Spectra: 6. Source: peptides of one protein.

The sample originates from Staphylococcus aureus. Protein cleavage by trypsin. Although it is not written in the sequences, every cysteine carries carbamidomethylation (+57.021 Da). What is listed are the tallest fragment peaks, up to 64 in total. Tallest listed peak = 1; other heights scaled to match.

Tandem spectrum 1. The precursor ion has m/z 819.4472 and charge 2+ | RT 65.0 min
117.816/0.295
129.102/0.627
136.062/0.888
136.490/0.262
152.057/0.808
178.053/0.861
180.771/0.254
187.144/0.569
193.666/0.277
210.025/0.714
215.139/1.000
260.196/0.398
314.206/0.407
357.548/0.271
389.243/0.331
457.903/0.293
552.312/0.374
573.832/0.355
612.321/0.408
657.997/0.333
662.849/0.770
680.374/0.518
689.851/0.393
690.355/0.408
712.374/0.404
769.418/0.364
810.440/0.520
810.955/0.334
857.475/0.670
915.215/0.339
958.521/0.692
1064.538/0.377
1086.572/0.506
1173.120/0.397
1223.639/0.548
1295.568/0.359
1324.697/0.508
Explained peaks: y2 +IK 260.196 | y3 +E 389.243 | y8 857.475 | y9 +T 958.521 | y10 +Q 1086.572 | y11 +H 1223.639 | y11 2+ 612.321 | y12 +T 1324.697 | y12 2+ 662.849 | y13 2+ +V 712.374 | b2 +TL 215.139 | b3 +V 314.206 | b5 +TH 552.312 | b6 +Q 680.374 | b10 1064.538 | b13 2+ +GKE 689.851 | y1-H2O 129.102 | a2 187.144 | prec-H2O 2+ 810.440 | b13 2+ 13C 690.355
Sequences that fit:
1. TLVTHQTGPEGKEIK (0.99)

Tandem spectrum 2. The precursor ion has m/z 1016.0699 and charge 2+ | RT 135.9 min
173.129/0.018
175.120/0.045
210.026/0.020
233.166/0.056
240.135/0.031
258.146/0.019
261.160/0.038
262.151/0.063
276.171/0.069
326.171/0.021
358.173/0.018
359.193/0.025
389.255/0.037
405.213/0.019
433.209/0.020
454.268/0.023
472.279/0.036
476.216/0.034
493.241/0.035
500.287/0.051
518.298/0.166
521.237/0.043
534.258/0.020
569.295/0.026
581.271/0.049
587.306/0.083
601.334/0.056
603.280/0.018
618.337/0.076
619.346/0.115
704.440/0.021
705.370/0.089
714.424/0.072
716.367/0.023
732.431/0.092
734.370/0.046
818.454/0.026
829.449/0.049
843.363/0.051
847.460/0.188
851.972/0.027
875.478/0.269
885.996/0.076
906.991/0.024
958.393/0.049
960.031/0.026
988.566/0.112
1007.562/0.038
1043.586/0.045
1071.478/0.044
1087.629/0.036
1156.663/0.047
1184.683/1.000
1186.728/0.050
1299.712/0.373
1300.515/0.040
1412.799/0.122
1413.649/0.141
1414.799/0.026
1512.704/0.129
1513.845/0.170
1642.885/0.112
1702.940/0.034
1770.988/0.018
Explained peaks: y1 +R 175.120 | y5 618.337 | y6 +S 705.370 | y7 +L 818.454 | y8 +G 875.478 | y9 +I 988.566 | y10 +V 1087.629 | y11 +P 1184.683 | y12 +D 1299.712 | y13 +I 1412.799 | y14 +T 1513.845 | y15 +E 1642.885 | y16 +K 1770.988 | y16 2+ 885.996 | b2 +IF 261.160 | b3 +K 389.255 | b4 +E 518.298 | b5 +T 619.346 | b6 +I 732.431 | b7 +D 847.460 | b9 +PV 1043.586 | b10 +I 1156.663 | b4-H2O 500.287 | b5-H2O 601.334 | b6-H2O 714.424 | a2 233.166 | a6 704.440 | prec-NH3 2+ 1007.562 | internal KE-H2O 240.135 | internal KE 258.146 | internal FK 276.171 | internal IDP 326.171 | internal KET 359.193 | internal FKE 405.213 | internal KETI 472.279
Sequences that fit:
1. IFKETIDPVIGLSPFQAR (0.99)
Probable co-eluting peptide: YGSNVVLNDIDFDFGDSR (2+, m/z 1016.97): y2 262.151 | b5 521.237 | y5 581.271 | y7 843.363 | y8 958.393 | y9 1071.478 | y13 1512.704

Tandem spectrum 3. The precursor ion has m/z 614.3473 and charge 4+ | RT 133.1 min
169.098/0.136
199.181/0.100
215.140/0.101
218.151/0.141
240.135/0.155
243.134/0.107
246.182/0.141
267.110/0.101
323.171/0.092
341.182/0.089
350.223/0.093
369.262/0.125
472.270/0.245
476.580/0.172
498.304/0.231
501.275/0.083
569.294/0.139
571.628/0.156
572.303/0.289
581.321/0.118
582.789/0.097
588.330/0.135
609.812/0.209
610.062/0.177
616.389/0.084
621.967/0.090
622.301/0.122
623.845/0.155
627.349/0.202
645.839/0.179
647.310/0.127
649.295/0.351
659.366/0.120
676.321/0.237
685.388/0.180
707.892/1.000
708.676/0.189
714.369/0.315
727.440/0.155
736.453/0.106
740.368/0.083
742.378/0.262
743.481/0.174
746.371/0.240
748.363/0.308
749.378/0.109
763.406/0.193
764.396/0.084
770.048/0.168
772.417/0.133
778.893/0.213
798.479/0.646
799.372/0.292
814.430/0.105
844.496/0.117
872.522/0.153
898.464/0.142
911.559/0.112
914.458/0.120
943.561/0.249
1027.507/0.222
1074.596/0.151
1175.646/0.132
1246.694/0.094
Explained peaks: y2 +VK 246.182 | y7 743.481 | y8 +E 872.522 | y9 +A 943.561 | y10 +M 1074.596 | y11 +T 1175.646 | y11 2+ 588.330 | y12 +A 1246.694 | y12 2+ 623.845 | y13 2+ +A 659.366 | y14 2+ +P 707.892 | y14 3+ 472.270 | y15 2+ +E 772.417 | b7 727.440 | b8 +A 798.479 | b9 +I 911.559 | y15-H2O 2+ 763.406 | a2 199.181 | internal PAA 240.135 | internal PAAT 341.182
Sequences that fit:
1. ILKDSGLAIEPAATMAEGAQKIVK (0.99)

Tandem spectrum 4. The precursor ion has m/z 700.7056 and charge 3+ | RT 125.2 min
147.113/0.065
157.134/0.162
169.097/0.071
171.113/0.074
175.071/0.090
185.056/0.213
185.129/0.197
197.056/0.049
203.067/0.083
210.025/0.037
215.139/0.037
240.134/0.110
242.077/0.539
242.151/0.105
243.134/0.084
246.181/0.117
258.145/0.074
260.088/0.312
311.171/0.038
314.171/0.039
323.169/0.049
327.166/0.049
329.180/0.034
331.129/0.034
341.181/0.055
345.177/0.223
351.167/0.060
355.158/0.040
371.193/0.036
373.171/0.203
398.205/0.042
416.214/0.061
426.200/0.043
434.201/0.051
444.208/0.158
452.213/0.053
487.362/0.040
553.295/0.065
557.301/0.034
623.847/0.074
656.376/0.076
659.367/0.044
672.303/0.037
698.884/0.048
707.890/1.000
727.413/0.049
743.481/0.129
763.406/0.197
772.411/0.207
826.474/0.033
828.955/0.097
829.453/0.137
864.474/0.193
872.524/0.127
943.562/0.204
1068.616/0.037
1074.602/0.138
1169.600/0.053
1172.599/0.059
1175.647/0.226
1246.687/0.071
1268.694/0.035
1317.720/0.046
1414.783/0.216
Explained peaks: y1 +K 147.113 | y2 +V 246.181 | y4 +KI 487.362 | y7 +GAQ 743.481 | y8 +E 872.524 | y9 +A 943.562 | y10 +M 1074.602 | y11 +T 1175.647 | y12 +A 1246.687 | y12 2+ 623.847 | y13 +A 1317.720 | y13 2+ 659.367 | y14 +P 1414.783 | y14 2+ 707.890 | y15 2+ +E 772.411 | y16 2+ +I 828.955 | y17 2+ +A 864.474 | b2 +DS 203.067 | b3 +G 260.088 | b4 +L 373.171 | b5 +A 444.208 | b6 +I 557.301 | y14-H2O 2+ 698.884 | y15-H2O 2+ 763.406 | b2-H2O 185.056 | b3-H2O 242.077 | b4-H2O 355.158 | b5-H2O 426.200 | a2 175.071 | a4 345.177 | a5 416.214 | internal LA-CO 157.134 | internal PA 169.097 | internal GL 171.113 | internal LA 185.129 | internal IE-CO 215.139 | internal PAA 240.134 | internal GLA 242.151 | internal IE 243.134 | internal SGL 258.145 | internal AIE 314.171 | internal PAAT 341.181 | y16 2+ 13C 829.453
Sequences that fit:
1. DSGLAIEPAATMAEGAQKIVK (0.99)

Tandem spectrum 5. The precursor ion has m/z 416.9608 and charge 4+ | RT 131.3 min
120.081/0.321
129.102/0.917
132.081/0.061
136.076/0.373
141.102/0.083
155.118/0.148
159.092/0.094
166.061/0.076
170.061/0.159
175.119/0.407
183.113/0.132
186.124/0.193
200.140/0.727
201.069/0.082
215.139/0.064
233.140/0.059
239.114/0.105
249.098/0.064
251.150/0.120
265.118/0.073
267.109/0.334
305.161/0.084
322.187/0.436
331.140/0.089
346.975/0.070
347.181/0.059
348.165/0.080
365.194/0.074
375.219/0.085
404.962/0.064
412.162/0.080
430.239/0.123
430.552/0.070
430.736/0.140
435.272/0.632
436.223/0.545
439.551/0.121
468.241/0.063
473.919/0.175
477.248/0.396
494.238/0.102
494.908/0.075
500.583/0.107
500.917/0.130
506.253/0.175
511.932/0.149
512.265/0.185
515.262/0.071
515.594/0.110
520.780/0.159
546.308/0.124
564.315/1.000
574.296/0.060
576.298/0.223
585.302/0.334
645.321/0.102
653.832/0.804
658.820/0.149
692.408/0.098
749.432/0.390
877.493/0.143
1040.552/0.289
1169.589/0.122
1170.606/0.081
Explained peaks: y1 +R 175.119 | y2 +F 322.187 | y3 +I 435.272 | y4 +E 564.315 | y5 +K 692.408 | y6 +G 749.432 | y6 2+ 375.219 | y7 +Q 877.493 | y8 +Y 1040.552 | y8 2+ 520.780 | y9 +E 1169.589 | y9 2+ 585.302 | y10 2+ +H 653.832 | y10 3+ 436.223 | y11 3+ +I 473.919 | y12 3+ +N 511.932 | y2-NH3 305.161 | y4-H2O 546.308 | y7-H2O 2+ 430.239 | y7-NH3 2+ 430.736 | y8-NH3 2+ 512.265 | y9-H2O 2+ 576.298 | y10-NH3 2+ 645.321 | internal GK 186.124 | internal HE-CO 239.114 | internal HE-H2O 249.098 | internal IH 251.150 | internal HE 267.109 | internal NIH 365.194 | internal YQGK 477.248 | internal NIHE 494.238 | imm F 120.081 | imm Y 136.076
Sequences that fit:
1. MNIHEYQGKEIFR (0.99)

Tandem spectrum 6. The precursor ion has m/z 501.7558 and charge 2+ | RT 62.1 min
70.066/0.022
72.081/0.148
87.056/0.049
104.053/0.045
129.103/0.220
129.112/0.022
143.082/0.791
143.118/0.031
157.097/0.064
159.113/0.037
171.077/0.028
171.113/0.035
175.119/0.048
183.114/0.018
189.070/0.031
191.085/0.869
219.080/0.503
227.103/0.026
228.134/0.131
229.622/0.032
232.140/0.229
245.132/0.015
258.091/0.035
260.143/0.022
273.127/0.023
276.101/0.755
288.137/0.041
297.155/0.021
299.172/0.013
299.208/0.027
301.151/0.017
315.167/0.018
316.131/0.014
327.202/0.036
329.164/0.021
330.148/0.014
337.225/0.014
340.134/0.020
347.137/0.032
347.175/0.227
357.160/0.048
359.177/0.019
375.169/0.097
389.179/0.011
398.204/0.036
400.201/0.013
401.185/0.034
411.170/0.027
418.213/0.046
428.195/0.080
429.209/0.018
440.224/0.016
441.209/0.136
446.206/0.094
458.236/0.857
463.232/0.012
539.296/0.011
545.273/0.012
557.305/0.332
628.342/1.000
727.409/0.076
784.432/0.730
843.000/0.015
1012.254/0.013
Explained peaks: y1 +R 175.119 | y2 +G 232.140 | y4 +PE 458.236 | y5 +V 557.305 | y6 +A 628.342 | y7 +V 727.409 | y8 +G 784.432 | b2 +SM 219.080 | b3 +G 276.101 | b4 +V 375.169 | b5 +A 446.206 | b6 +V 545.273 | y4-H2O 440.224 | y4-NH3 441.209 | y5-H2O 539.296 | b3-H2O 258.091 | b4-H2O 357.160 | b5-H2O 428.195 | a2 191.085 | a4 347.175 | a5 418.213 | internal GV-CO 129.103 | internal VA-CO 143.118 | internal GV 157.097 | internal VA 171.113 | internal MG 189.070 | internal PE 227.103 | internal GVA 228.134 | internal MGV 288.137 | internal GVAV 327.202 | internal MGVA 359.177 | imm P 70.066 | imm V 72.081 | imm M 104.053 | imm R 129.112
Sequences that fit:
1. SMGVAVPEGR (0.99)

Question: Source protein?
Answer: Succinate--CoA ligase [ADP-forming] subunit beta (sucC, P66871).

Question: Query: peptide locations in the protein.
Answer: MNIHEYQGKEIFR (1-13), SMGVAVPEGR (14-23), TLVTHQTGPEGKEIK (80-94), IFKETIDPVIGLSPFQAR (144-161), ILKDSGLAIEPAATMAEGAQKIVK (360-383), DSGLAIEPAATMAEGAQKIVK (363-383).

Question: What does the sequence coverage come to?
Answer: Covered: 80 of 388 residues = 21%.